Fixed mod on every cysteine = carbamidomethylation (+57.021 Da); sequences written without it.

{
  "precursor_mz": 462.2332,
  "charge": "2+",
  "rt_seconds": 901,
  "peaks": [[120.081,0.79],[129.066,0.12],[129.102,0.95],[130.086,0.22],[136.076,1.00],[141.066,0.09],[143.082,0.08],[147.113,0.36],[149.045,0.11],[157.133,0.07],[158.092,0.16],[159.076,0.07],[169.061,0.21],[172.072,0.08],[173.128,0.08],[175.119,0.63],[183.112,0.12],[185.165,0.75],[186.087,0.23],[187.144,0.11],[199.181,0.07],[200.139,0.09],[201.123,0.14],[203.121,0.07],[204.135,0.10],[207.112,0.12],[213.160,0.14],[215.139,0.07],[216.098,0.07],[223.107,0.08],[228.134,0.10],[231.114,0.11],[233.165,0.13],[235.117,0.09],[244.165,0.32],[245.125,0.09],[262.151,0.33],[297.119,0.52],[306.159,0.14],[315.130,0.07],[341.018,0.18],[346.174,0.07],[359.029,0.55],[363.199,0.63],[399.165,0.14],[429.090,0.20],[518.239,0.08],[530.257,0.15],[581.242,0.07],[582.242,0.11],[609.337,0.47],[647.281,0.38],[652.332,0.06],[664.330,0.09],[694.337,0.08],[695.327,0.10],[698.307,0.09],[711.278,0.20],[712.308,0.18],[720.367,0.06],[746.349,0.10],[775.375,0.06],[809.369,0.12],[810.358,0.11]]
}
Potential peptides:
  EGQFVTSR 99%
Mods: none; Elemental formula: C39H62N12O14; Precursor error: +1.1 ppm; Share of listed intensity explained: 31%; Bonds covered: 4 of 7; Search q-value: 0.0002; Precursor neutral mass: 922.452 Da
What each peak is:
120.081,imm(F)
175.119,y1
363.199,y3
297.119,b3-H2O
609.337,y5
262.151,y2
169.061,b2-H2O
158.092,y1-NH3
245.125,y2-NH3
346.174,y3-NH3
159.076,a2
315.130,b3
720.367,y6-NH3

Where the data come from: The digest was prepared with trypsin. Instrument: Q Exactive HF, HCD.